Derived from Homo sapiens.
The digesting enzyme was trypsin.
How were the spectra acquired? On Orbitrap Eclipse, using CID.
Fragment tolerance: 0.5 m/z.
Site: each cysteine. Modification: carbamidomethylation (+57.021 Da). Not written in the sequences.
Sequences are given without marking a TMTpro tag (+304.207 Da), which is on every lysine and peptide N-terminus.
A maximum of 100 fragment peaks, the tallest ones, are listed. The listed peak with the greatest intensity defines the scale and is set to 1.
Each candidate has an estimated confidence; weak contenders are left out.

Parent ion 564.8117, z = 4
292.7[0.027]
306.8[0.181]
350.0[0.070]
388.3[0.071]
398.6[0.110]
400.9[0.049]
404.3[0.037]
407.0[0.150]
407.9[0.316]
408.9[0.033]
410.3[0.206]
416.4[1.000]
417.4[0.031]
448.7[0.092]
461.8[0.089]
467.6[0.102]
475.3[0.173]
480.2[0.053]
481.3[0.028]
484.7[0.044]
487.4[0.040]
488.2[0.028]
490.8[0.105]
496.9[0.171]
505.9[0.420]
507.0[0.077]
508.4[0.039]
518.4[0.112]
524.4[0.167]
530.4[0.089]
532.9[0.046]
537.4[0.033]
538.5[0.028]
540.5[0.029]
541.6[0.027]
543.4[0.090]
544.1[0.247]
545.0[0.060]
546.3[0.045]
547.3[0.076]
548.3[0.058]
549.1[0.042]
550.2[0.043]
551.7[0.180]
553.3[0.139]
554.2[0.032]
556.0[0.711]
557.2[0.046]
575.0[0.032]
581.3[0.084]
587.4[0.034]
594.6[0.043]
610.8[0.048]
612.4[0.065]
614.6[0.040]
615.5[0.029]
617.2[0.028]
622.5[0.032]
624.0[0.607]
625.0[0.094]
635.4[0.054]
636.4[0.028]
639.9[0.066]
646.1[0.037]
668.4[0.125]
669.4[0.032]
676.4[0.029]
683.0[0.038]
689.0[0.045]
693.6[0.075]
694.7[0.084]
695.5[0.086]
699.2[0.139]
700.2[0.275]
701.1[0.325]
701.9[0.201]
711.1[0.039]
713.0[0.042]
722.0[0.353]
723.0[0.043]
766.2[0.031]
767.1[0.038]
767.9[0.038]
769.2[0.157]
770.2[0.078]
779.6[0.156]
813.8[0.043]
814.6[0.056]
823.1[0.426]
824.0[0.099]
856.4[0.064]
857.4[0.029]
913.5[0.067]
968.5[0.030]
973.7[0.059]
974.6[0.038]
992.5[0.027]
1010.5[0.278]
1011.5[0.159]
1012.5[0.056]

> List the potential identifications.
VAHSDKPGSTSTASFR (0.99)

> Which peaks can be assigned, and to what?
306.8 b3++ | 404.3 b1 | 407.9 b5++ | 475.3 b2 | 480.2 y4 | 496.9 y10-H2O++ or b9+++ | 505.9 y10++ | 581.3 y5 | 612.4 b3 | 624.0 b6++ | 668.4 y6 | 669.4 y6 isotope | 701.1 b8++ | 722.0 y11++ | 779.6 y12++ | 823.1 y13++ | 856.4 y8 | 857.4 y8 isotope | 913.5 y9 | 1010.5 y10 | 1011.5 y10 isotope

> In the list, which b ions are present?
b1, b2, b3, b5, b6 and b8.

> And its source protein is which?
Vesicle-associated membrane protein-associated protein A (VAPA, Q9P0L0), residues 206 to 221.